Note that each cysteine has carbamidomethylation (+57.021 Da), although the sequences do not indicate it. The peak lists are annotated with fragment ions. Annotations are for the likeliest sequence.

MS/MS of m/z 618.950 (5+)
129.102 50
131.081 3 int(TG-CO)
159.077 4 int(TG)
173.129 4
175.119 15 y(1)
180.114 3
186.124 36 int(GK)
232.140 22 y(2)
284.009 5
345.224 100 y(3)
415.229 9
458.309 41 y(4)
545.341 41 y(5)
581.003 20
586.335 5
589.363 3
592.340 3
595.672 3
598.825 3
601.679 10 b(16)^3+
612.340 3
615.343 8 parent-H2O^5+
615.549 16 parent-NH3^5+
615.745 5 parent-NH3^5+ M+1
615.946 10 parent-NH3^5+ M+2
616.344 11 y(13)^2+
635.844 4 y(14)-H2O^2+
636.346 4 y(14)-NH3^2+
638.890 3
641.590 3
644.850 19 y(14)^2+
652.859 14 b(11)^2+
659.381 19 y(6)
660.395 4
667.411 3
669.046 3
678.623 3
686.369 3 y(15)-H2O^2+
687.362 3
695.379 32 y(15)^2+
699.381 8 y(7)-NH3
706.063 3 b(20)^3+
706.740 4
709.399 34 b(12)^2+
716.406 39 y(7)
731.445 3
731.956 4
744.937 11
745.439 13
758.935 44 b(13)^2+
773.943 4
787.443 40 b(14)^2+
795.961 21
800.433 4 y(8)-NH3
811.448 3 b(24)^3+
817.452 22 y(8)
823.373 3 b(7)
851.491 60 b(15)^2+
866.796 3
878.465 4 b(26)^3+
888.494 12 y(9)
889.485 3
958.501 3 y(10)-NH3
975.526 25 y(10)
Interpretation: (-17.03)-QEPRNSQLRIVLVGKTGAGKSATGNSILGR (99%)
PTMs: cyclisation to pyroglutamate on the N-terminus | Formula: C131H228N44O42 | Calculated mass: 3089.7058 Da | Matched intensity: 78% | Protein match: GTPase IMAP family member 4 (GIMAP4, Q9NUV9) | Protein positions: 24-53 | Organism: Homo sapiens | Observed mass: 3089.714 Da

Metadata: This sample is of Homo sapiens origin. The sample was digested using trypsin. The fragmentation method was HCD.